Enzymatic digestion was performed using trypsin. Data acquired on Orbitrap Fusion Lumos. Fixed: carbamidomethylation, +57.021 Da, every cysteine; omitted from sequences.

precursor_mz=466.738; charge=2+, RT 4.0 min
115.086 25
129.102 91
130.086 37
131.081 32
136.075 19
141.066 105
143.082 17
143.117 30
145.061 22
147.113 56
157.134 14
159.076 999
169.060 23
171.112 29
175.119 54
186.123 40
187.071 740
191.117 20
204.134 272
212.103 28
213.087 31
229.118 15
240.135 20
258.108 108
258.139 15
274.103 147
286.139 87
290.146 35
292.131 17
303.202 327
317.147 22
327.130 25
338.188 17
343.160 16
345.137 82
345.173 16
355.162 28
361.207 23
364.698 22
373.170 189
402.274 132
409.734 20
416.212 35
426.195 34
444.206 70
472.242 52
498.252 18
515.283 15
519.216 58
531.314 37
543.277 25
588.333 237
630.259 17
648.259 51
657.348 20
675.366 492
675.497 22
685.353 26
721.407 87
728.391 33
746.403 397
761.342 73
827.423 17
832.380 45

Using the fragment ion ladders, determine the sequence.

The precursor m/z of 466.738 at charge 2+ translates to a neutral mass of 931.461 Da.

The y-ion series, read from the C-terminus, with a start of 19.018 (water plus a proton):
y1 147.113: +128.095 = K
y2 204.134: +57.021 = G
y3 303.202: +99.068 = V
y4 402.274: +99.072 = V
y5 531.314: +129.040 = E
y6 588.333: +57.019 = G
y7 675.366: +87.033 = S
y8 746.403: +71.037 = A
Intact peptide (MH+) less the final y ion: 186.07 = a gap that could be W, or A + D, or E + G

We read the b series from the N-terminus, starting from a proton (1.007):
b(n) 187.071: +186.064 = a gap that could be W, or A + D, or E + G
b(n) 258.108: +71.037 = A
b(n) 345.137: +87.029 = S

So far the sequence reads [186.064]ASGEVVGK, with masses in place of the unread parts.

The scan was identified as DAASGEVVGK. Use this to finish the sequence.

Gap 186.064 -> DA (186.064)
Its calculated mass is 931.461 Da, and the precursor gives 931.461.

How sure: firm
Fragment matches: AA-CO internal (115.086); y1-H2O (129.102); y1-NH3 (130.086); AA internal (143.082); SG internal (145.061); y1 (147.113); a2 (159.076); b2-H2O (169.060); y2-H2O (186.123); b2 (187.071); y2 (204.134); EV internal (229.118); b3 (258.108); SGE internal (274.103); GEV internal (286.139); y3 (303.202); a4 (317.147); b4-H2O (327.130); y7++ (338.188); b4 (345.137); y8-H2O++ (364.698); SGEV internal (373.170); y4 (402.274); y5 (531.314); y6 (588.333); y7 (675.366); y8-H2O (728.391); y8 (746.403)